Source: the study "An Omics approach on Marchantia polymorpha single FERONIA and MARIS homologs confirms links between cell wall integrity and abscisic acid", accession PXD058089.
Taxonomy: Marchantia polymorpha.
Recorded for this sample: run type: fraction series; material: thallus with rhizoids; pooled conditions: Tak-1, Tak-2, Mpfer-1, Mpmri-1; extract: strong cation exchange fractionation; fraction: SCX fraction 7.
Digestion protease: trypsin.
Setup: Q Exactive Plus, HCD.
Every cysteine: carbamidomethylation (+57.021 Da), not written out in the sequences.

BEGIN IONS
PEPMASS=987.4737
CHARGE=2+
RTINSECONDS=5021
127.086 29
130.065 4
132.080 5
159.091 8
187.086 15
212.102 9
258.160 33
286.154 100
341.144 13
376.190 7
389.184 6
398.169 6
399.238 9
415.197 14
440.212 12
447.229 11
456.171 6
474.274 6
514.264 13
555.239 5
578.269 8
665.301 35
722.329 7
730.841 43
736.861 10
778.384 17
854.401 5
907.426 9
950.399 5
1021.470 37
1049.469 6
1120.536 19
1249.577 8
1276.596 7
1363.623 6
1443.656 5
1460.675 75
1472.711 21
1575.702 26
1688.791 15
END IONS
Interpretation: VWLDPNEVNEISMANSR
Confidence: 99%
Molecular formula: C84H132N24O29S; Precursor mass error: +0.8 ppm; Intensity explained: 82%; Bond coverage: 13 of 16; Stretches of unproven order: V1-W2, N15-R17
Explained peaks: 159.091 = immonium W, 212.102 = int(PN), 258.160 = a(2), 286.154 = b(2), 341.144 = int(PNE), 376.190 = y(3), 399.238 = b(3), 415.197 = int(WLD), 440.212 = int(LDPN), 447.229 = y(4), 456.171 = int(DPNE), 514.264 = b(4), 578.269 = y(5), 665.301 = y(6), 722.329 = y(13)-17^2, 730.841 = y(13)^2, 778.384 = y(7), 854.401 = b(7), 907.426 = y(8), 1021.470 = y(9), 1120.536 = y(10), 1249.577 = y(11), 1363.623 = y(12), 1443.656 = y(13)-17, 1460.675 = y(13), 1575.702 = y(14), 1688.791 = y(15)